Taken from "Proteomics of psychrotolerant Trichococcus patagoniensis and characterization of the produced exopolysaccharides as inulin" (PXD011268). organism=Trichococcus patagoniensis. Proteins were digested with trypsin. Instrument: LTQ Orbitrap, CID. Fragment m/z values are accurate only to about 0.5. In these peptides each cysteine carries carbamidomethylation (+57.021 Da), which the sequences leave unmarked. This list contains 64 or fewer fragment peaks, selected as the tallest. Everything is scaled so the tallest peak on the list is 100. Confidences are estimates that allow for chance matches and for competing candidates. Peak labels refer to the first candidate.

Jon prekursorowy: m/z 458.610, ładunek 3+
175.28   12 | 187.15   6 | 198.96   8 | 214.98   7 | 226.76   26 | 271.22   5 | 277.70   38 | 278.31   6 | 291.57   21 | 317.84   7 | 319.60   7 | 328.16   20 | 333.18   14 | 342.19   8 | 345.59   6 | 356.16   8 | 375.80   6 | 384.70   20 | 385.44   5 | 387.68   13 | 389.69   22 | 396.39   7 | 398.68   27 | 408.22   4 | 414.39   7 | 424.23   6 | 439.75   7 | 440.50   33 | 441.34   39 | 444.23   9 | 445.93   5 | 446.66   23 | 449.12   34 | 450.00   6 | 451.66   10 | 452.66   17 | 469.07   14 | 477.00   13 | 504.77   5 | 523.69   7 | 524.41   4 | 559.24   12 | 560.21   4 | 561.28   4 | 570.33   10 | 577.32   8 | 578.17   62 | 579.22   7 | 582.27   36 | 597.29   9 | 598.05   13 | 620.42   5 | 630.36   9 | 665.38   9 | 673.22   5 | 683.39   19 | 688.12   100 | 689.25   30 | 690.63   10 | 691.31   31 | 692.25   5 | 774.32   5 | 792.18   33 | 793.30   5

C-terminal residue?
Lysine (K).

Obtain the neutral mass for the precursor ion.
1372.808 Da, found by subtracting 1.00728 from the m/z and multiplying the difference by 3.

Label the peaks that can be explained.
y4 477.00, y5 +T 578.17, y6 +L 691.31, y7 +T 792.18, b3 +RKA 356.16, b4 +I 469.07, b5 +I 582.27, b5^2+ 291.57, b6 +T 683.39, b6^2+ 342.19, b7^2+ +L 398.68, b8^2+ +T 449.12, y8-18^2+ 444.23, b6-18^2+ 333.18, b7-18^2+ 389.69, a3 328.16, prec-18^3+ 452.66, y5 isotope 579.22, y6 isotope 692.25, y7 isotope 793.30

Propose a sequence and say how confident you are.
RKAIITLTENSK
Match confidence: very high

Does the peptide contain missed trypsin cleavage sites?
2 altogether: after R1 and K2.

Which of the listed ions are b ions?
b3, b4, b5, b6, b7 and b8.

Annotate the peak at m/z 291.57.
m/z 291.57 represents b5^2+, namely the first 5 residues (RKAII), charge 2+.

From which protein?
Large ribosomal subunit protein uL23 (rplW, A0A2T5IPA0), residues 76 to 87.